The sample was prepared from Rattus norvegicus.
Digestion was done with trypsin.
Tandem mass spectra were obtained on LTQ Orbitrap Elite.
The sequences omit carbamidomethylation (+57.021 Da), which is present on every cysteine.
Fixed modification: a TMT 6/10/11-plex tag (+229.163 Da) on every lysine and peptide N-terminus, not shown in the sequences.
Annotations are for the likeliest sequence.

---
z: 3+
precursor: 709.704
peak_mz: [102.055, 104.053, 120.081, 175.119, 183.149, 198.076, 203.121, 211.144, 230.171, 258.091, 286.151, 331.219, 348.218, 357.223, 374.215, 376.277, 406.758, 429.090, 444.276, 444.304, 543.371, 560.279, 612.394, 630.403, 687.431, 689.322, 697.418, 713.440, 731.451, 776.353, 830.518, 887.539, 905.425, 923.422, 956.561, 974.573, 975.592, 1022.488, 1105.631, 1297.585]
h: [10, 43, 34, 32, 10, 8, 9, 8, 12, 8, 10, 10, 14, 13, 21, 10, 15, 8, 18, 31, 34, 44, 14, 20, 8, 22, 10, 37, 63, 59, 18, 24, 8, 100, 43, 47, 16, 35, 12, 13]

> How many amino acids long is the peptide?
Residue count: 18.

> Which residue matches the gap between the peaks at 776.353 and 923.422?
Gap 147.069: phenylalanine (F), residue mass 147.068.

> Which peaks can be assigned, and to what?
y_1 +R (175.119) | y_3 +AQ (374.215) | y_5 +GE (560.279) | y_6 +E (689.322) | y_7 +S (776.353) | y_8 +F (923.422) | y_9 +V (1022.488) | y_12 +GSM (1297.585) | b_1 +T (331.219) | b_2 +L (444.304) | b_3 +V (543.371) | b_4 +S (630.403) | b_5 +T (731.451) | b_6 +V (830.518) | b_7 +G (887.539) | b_8 +S (974.573) | y_2-17 (286.151) | b_4-18 (612.394) | b_5-18 (713.440) | b_8-18 (956.561) | Imm-E (102.055) | Imm-M (104.053) | Imm-F (120.081) | whole tag (230.171)

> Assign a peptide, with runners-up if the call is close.
TLVSTVGSMVFSEGEAQR, 99%